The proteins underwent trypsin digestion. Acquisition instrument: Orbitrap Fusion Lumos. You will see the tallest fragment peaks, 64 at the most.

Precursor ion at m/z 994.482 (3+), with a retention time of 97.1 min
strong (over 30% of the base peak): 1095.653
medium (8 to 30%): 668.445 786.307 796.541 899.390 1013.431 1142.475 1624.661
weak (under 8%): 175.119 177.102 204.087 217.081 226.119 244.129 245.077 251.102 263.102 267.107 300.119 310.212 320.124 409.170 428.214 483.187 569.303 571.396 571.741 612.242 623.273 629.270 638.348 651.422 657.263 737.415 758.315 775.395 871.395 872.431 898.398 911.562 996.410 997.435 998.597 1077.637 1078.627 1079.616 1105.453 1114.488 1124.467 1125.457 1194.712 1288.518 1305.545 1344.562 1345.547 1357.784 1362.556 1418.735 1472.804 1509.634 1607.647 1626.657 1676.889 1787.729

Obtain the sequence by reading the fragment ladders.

The neutral mass of the precursor (m/z 994.482, 3+) is 2980.424 Da.

y series read C-terminus first; origin at water plus a proton (19.018):
y1 175.119: +156.101 = R
y? 571.396: +396.277 = an unassigned stretch
y? 668.445: +97.049 = P
y? 796.541: +128.096 = K
y? 911.562: +115.021 = D
y? 998.597: +87.035 = S
y? 1095.653: +97.056 = P
y? 1194.712: +99.059 = V
y? 1357.784: +163.072 = Y
y? 1472.804: +115.020 = D
y? 1676.889: +204.085 = possibly F + G (order not shown)
From the last y ion to the whole peptide (MH+): 1304.54 = an unassigned stretch

Beginning at a proton (1.007), read the b ions from the N-terminus:
b2 245.077: +244.070 = possibly D + E, or M(+15.99) + P (order not shown)
b? 657.263: +412.186 = an unassigned stretch
b? 786.307: +129.044 = E
b? 899.390: +113.083 = L/I
b? 1013.431: +114.041 = N
b? 1142.475: +129.044 = E
b? 1305.545: +163.070 = Y
b? 1362.556: +57.011 = G
b? 1509.634: +147.078 = F
b? 1624.661: +115.027 = D
b? 1787.729: +163.068 = Y

Putting the steps together: <244.070><412.186>ELNEYGFDYVPSDKP<396.277>R. This is not a full sequence. Mass does not tell L from I, so L stands for either.

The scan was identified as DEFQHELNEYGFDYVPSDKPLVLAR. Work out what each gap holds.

244.070 Da is DE, whose residues add up to 244.070.
412.186 Da is FQH, whose residues add up to 412.186.
396.277 Da is LVLA, whose residues add up to 396.274.
Its calculated mass is 2980.424 Da, and the precursor gives 2980.424.

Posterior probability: 99%
Ions assigned: 175.119 (y1+) | 571.396 (y5+) | 668.445 (y6+) | 796.541 (y7+) | 911.562 (y8+) | 998.597 (y9+) | 1095.653 (y10+) | 1194.712 (y11+) | 1357.784 (y12+) | 1472.804 (y13+) | 1676.889 (y15+) | 245.077 (b2+) | 657.263 (b5+) | 786.307 (b6+) | 899.390 (b7+) | 1013.431 (b8+) | 1142.475 (b9+) | 571.741 (b9++) | 1305.545 (b10+) | 1362.556 (b11+) | 1509.634 (b12+) | 1624.661 (b13+) | 1787.729 (b14+) | 651.422 (y6-NH3+) | 1077.637 (y10-H2O+) | 1078.627 (y10-NH3+) | 320.124 (b5-H2O++) | 996.410 (b8-NH3+) | 1124.467 (b9-H2O+) | 1125.457 (b9-NH3+) | 1288.518 (b10-NH3+) | 1344.562 (b11-H2O+) | 1345.547 (b11-NH3+) | 1607.647 (b13-NH3+) | 217.081 (a2+) | 629.270 (a5+) | 758.315 (a6+) | 871.395 (a7+) | 1114.488 (a9+) | 244.129 (internal-DK) | 263.102 (internal-FD) | 267.107 (internal-HE) | 300.119 (internal-PSD) | 310.212 (internal-PLV) | 428.214 (internal-PSDK) | 483.187 (internal-YGFD) | 638.348 (internal-PSDKPL)